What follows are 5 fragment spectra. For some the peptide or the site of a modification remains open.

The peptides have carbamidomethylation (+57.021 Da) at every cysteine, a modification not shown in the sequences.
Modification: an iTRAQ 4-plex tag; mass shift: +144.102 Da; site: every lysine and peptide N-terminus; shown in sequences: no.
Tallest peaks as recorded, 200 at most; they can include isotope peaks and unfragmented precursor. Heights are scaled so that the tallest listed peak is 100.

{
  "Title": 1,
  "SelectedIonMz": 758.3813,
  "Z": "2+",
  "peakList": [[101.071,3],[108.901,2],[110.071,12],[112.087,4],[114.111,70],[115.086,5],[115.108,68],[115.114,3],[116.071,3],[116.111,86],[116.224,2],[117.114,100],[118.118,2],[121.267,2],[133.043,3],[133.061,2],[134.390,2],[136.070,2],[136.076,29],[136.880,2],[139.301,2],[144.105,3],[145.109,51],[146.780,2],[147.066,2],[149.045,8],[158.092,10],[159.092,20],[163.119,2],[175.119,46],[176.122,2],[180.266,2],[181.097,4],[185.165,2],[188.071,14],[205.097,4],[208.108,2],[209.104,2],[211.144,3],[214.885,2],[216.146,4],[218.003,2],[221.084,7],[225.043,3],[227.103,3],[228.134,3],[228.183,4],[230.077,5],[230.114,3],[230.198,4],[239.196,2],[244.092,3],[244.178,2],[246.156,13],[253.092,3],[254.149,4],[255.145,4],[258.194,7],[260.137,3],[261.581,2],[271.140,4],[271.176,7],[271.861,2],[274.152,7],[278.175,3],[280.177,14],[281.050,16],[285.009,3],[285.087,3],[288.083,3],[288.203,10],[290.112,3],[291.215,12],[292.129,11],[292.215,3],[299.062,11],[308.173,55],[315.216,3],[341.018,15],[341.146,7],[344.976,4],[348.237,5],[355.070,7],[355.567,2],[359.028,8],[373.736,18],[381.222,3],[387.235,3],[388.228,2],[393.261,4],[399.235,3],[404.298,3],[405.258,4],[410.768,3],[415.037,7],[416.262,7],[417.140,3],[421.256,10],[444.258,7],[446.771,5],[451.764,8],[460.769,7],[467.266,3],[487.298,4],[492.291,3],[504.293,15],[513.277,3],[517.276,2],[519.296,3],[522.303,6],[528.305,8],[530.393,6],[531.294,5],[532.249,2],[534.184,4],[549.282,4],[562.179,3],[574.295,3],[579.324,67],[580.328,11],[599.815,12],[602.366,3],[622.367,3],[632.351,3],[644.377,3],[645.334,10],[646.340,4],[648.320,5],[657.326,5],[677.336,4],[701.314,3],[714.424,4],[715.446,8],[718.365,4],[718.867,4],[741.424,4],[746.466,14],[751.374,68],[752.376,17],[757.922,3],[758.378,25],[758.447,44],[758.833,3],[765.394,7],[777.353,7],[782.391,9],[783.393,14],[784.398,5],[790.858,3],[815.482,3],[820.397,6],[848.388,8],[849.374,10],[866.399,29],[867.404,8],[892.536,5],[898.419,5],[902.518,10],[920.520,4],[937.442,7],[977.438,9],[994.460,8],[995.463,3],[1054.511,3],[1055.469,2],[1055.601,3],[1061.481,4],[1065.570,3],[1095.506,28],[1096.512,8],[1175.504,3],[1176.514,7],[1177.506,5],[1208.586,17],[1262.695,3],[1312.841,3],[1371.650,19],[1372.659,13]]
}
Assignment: YITQN[+0.9840]GDYQLR - very strong, 99%
Mass error: -0.4 ppm | Measured neutral mass: 1514.748 Da
Fragment ions: Imm-Q 101.071, Imm-R-NH3 112.087, reporter ion 114.111, reporter ion 115.108, reporter ion 115.114, reporter ion 116.111, reporter ion 117.114, reporter ion isotope 118.118, Imm-Y 136.076, whole tag 145.109, y1-NH3 158.092, y1 175.119, y1 isotope 176.122, TQ internal 230.114, QN[+0.9840] internal 244.092, y2-NH3 271.176, a1 280.177, N[+0.9840]GD internal 288.083, y2 288.203, YQ internal 292.129, b1 308.173, a2 393.261, y3-NH3 399.235, y3 416.262, b2 421.256, b3-H2O 504.293, b3 522.303, y4 579.324, y4 isotope 580.328, b4-H2O 632.351, y6 751.374, y6 isotope 752.376, prec 2+ 758.378, b5 765.394, y7-H2O 848.388, y7-NH3 849.374, y7 866.399, y7 isotope 867.404, b7 937.442, y8-NH3 977.438, y8 994.460, y8 isotope 995.463, y9 1095.506, y9 isotope 1096.512, y10 1208.586

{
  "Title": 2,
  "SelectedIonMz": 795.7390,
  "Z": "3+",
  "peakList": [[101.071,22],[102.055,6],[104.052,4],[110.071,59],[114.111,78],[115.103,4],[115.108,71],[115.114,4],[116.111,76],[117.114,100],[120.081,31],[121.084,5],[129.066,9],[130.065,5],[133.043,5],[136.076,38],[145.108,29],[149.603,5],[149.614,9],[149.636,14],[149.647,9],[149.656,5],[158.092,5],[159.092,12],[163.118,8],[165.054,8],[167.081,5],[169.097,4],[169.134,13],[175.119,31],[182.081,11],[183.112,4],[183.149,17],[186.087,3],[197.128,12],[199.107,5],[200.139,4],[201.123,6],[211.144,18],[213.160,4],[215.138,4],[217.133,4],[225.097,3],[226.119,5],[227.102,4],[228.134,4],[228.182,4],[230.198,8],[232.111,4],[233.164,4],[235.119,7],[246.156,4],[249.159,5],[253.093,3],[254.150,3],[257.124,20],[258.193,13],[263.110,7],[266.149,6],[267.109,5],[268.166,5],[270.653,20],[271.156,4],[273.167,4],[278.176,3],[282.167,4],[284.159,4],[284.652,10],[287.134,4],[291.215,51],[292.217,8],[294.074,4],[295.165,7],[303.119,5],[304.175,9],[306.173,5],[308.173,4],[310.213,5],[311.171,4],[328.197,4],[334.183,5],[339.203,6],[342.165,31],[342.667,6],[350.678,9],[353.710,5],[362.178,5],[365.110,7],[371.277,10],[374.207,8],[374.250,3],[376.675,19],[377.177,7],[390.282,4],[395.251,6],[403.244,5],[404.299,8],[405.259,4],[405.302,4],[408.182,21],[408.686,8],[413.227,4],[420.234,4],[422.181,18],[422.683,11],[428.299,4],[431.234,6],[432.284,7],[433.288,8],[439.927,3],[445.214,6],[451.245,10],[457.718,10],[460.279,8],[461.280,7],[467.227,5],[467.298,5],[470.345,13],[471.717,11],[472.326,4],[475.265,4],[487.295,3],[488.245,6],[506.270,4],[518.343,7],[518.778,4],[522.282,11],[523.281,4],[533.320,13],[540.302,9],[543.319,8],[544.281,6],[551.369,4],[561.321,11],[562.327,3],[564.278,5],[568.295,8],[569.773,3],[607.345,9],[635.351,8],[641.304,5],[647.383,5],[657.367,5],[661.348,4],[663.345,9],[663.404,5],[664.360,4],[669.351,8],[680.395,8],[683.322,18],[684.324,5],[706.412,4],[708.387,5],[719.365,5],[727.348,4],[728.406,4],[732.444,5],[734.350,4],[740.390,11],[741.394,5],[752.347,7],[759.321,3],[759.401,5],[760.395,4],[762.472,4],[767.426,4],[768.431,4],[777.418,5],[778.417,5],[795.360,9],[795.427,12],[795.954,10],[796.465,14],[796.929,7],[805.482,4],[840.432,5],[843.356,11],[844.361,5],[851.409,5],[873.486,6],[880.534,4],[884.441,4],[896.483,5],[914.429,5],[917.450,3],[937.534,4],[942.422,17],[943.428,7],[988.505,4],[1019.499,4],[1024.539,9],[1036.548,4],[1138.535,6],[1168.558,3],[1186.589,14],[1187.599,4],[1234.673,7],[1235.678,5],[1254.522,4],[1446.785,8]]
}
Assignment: AQSHDCVPVLSEHPLYILY - very strong, 99%
Mass error: -0.2 ppm | Measured neutral mass: 2384.195 Da
Fragment ions: Imm-Q 101.071, Imm-E 102.055, Imm-H 110.071, reporter ion 114.111, reporter ion 115.103, reporter ion 115.108, reporter ion 115.114, reporter ion 116.111, reporter ion 117.114, Imm-C(cam) 133.043, Imm-Y 136.076, whole tag 145.108, y1 182.081, b4 2+ 284.652, y2 295.165, PVL internal 310.213, b5 2+ 342.165, b5 2+ isotope 342.667, PLY internal 374.207, a3 403.244, b3-H2O 413.227, b6 2+ 422.181, b6 2+ isotope 422.683, b3 431.234, LSEH internal 467.227, b7 2+ 471.717, PLYI internal 487.295, a4 540.302, b4 568.295, b9 2+ 569.773, PVLSEH internal 663.345, b5 683.322, b5 isotope 684.324, b12 2+ 734.350, b6 843.356, b6 isotope 844.361, b14 2+ 851.409, a7 914.429, b7 942.422, b7 isotope 943.428, b9 1138.535

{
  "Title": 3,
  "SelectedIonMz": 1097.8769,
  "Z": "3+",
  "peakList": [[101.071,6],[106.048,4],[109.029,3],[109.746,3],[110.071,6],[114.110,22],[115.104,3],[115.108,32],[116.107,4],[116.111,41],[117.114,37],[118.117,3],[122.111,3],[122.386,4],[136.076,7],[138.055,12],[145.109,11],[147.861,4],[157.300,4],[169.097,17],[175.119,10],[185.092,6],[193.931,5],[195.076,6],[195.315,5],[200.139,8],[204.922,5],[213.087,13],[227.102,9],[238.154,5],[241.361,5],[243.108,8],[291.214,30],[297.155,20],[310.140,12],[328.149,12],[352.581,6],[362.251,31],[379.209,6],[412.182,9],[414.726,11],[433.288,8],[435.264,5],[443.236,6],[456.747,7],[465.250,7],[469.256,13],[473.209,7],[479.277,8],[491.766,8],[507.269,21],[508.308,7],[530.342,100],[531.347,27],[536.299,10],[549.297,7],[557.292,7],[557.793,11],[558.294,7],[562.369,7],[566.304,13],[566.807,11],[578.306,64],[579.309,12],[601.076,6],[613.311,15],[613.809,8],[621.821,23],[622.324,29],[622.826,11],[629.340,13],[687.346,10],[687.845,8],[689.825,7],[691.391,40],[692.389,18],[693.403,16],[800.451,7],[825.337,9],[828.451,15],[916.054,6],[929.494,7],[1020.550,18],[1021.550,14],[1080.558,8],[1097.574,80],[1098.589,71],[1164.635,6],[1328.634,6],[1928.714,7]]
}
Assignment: SFQALHTANQMVNICDPAQPETYPAAK isolated at M+1 - strong, 95%
Measured neutral mass: 3290.609 Da (M+1 peak)
Fragment ions: Imm-Q 101.071, Imm-H 110.071, reporter ion 114.110, reporter ion 115.104, reporter ion 115.108, reporter ion 116.107, reporter ion 116.111, reporter ion 117.114, reporter ion isotope 118.117, Imm-Y 136.076, whole tag 145.109, PA internal 169.097, DP-CO internal 185.092, DP internal 213.087, PE internal 227.102, NQ internal 243.108, y1 291.214, PAQ internal 297.155, PET-H2O internal 310.140, PET internal 328.149, y2 362.251, b2 379.209, DPAQ internal 412.182, b6 2+ 414.726, y3 433.288, b7 2+ 465.250, a3 479.277, b8-H2O 2+ 491.766, b3 507.269, y4 530.342, y4 isotope 531.347, b9 2+ 557.793, b9 2+ isotope 558.294, b4 578.306, b4 isotope 579.309, b10-NH3 2+ 613.311, b10-NH3 2+ isotope 613.809, b10 2+ 621.821, b10 2+ isotope 622.324, b10 2+ 2nd isotope 622.826, b11 2+ 687.346, b11 2+ isotope 687.845, b5 691.391, b5 isotope 692.389, y5 693.403, a6 800.451, b6 828.451, b7 929.494, y8 1020.550, y8 isotope 1021.550

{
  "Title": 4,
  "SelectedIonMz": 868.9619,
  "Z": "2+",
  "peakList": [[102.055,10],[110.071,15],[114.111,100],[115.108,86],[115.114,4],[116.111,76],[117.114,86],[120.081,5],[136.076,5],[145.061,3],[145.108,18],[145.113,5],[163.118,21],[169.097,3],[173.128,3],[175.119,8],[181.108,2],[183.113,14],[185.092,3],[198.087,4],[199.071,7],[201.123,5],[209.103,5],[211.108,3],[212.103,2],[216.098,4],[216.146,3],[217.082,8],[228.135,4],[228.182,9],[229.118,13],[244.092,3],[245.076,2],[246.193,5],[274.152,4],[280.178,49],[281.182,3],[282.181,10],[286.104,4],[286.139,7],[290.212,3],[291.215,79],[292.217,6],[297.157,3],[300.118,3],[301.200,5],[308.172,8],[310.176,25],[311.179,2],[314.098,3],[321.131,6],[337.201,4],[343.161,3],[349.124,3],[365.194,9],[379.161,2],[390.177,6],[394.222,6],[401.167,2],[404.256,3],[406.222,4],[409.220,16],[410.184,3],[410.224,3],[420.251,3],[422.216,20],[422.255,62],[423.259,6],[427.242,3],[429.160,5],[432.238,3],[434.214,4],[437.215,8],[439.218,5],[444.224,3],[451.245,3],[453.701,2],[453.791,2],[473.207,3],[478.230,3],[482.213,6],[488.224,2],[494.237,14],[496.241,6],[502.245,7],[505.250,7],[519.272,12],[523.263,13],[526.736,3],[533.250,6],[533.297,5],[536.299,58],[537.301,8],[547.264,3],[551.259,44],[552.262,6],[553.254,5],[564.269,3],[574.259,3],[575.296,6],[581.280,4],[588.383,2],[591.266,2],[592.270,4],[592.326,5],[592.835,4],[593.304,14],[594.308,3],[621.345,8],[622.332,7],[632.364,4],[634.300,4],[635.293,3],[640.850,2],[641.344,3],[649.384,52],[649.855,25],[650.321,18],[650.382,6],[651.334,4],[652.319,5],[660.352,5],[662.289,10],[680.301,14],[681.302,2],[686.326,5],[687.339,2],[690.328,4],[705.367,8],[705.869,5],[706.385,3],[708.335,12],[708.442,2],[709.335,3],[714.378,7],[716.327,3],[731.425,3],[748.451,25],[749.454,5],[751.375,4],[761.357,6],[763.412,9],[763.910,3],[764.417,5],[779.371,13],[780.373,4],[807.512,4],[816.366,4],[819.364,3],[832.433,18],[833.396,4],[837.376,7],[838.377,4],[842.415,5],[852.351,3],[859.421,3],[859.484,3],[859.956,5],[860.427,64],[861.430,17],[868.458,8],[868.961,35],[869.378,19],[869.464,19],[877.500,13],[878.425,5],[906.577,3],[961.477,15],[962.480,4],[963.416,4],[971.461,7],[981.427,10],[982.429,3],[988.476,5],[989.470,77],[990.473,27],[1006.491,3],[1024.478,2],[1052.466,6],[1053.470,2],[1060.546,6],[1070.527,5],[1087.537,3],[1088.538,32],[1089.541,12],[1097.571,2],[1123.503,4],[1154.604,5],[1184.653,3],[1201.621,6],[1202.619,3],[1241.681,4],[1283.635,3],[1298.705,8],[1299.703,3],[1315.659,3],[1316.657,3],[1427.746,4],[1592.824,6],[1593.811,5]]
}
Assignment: Q[-17.0265]VVEGGYEVLNMK - moderate, 70%; another sequence or form - very weak, 30%
Measured neutral mass: 1735.909 Da
Fragment ions: Imm-E 102.055, reporter ion 114.111, reporter ion 115.108, reporter ion 115.114, reporter ion 116.111, reporter ion 117.114, Imm-Y 136.076, whole tag 145.108, VE-CO internal 201.123, VE-H2O internal 211.108, LN internal 228.135, VE internal 229.118, EGG internal 244.092, VEG internal 286.139, y1 291.215, y1 isotope 292.217, b2-H2O 337.201, VEGG internal 343.161, y2 422.255, y2 isotope 423.259, y3-NH3 519.272, y3 536.299, y3 isotope 537.301, b5-H2O 622.332, y4 649.384, y4 isotope 650.382, y5-NH3 731.425, y5 748.451, y5 isotope 749.454, a7 832.433, b7-H2O 842.415, y6-H2O 859.484, prec-H2O 2+ 859.956, b7 860.427, b7 isotope 861.430, prec 2+ 868.961, prec 2+ isotope 869.464, y6 877.500, a8 961.477, a8 isotope 962.480, b8-H2O 971.461, b8 989.470, b8 isotope 990.473, a9 1060.546, b9-H2O 1070.527, b9 1088.538, b9 isotope 1089.541, y8 1097.571, y9 1154.604, b10 1201.621, b10 isotope 1202.619, y10 1283.635, b11 1315.659, b11 isotope 1316.657

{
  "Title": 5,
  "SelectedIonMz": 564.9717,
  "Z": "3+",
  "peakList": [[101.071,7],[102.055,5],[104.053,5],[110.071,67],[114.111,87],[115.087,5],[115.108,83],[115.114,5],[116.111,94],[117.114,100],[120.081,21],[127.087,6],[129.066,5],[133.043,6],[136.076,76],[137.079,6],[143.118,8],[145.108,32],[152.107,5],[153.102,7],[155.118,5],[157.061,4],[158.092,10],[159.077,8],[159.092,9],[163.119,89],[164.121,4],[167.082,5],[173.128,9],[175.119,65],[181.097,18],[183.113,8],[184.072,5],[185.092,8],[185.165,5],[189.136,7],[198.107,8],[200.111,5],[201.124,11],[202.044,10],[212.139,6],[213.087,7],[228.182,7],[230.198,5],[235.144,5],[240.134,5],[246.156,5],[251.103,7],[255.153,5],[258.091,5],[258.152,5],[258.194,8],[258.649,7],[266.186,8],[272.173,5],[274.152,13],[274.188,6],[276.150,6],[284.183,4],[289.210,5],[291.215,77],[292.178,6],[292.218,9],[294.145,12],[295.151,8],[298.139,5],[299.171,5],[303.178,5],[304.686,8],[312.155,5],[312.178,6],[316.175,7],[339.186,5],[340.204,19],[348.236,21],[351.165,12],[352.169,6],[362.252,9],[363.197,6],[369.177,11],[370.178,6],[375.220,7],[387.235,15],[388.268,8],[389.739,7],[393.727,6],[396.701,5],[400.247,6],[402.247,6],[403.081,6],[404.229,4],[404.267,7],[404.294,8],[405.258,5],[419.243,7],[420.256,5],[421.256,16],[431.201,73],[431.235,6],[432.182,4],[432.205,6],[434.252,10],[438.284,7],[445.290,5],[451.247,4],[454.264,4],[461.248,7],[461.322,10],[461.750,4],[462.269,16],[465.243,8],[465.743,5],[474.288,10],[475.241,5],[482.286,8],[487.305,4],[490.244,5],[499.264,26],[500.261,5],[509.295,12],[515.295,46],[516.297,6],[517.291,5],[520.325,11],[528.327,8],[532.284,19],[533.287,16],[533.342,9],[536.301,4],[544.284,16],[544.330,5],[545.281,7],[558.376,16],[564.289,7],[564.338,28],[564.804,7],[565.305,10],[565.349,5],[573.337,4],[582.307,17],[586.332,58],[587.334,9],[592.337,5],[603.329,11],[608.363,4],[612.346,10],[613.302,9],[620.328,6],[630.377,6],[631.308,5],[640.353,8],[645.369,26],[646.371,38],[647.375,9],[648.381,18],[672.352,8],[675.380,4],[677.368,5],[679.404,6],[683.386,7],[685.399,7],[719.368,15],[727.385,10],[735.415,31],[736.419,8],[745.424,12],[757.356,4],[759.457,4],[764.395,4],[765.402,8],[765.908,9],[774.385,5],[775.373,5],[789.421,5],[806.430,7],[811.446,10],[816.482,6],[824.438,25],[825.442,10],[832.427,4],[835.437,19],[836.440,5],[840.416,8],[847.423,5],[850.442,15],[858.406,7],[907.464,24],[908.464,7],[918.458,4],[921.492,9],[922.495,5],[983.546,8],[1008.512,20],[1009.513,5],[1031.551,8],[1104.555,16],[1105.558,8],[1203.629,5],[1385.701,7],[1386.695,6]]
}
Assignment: EIQAVTGN[+0.9840]SQVFVR - very strong, 99%
Mass error: -1.9 ppm | Measured neutral mass: 1691.893 Da
Fragment ions: Imm-Q 101.071, Imm-E 102.055, reporter ion 114.111, reporter ion 115.108, reporter ion 115.114, reporter ion 116.111, reporter ion 117.114, Imm-F 120.081, whole tag 145.108, y1-NH3 158.092, y1 175.119, a1 246.156, b1 274.152, y2 274.188, QAV internal 299.171, b2 387.235, y3-NH3 404.229, y3 421.256, a3 487.305, b3 515.295, b3 isotope 516.297, y4 520.325, b4 586.332, b4 isotope 587.334, y5 648.381, b5 685.399, y6 735.415, y6 isotope 736.419, y7-H2O 832.427, y7 850.442, y8 907.464, y8 isotope 908.464, y9 1008.512, y9 isotope 1009.513

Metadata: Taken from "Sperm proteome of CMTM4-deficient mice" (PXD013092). Sample species: Mus musculus. Protein cleavage by trypsin. Data acquired on Q Exactive.